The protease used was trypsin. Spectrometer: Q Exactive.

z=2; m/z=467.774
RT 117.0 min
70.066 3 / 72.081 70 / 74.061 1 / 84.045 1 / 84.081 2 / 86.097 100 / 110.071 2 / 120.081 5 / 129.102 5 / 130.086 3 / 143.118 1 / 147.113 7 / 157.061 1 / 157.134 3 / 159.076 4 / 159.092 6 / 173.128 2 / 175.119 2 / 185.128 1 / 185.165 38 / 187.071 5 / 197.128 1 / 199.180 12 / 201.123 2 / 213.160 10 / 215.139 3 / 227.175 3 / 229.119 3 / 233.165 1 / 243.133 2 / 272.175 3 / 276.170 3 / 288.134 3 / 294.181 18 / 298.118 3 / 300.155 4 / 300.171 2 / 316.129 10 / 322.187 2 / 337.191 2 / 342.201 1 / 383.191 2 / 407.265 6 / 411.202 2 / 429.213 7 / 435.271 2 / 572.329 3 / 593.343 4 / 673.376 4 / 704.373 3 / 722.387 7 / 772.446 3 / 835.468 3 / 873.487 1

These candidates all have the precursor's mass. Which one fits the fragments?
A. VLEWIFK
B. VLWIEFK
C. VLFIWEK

Selected: A, VLEWIFK. Per candidate, the matched b and y ions number 8 for A, 5 for B and 4 for C.

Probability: 0.99
Ions assigned:
72.081,immonium V
84.045,immonium E-H2O
84.081,immonium K-NH3
86.097,immonium L/I
120.081,immonium F
129.102,y1-H2O
130.086,y1-NH3
147.113,y1
159.092,immonium W
185.165,a2
213.160,b2
215.139,int LE-CO
243.133,int LE
272.175,int WI-CO
276.170,y2-H2O
288.134,int EW-CO
294.181,y2
298.118,int EW-H2O
300.171,int WI
316.129,int EW
342.201,b3
407.265,y3
411.202,int LEW-H2O
429.213,int LEW
593.343,y4
704.373,y5-H2O
722.387,y5
835.468,y6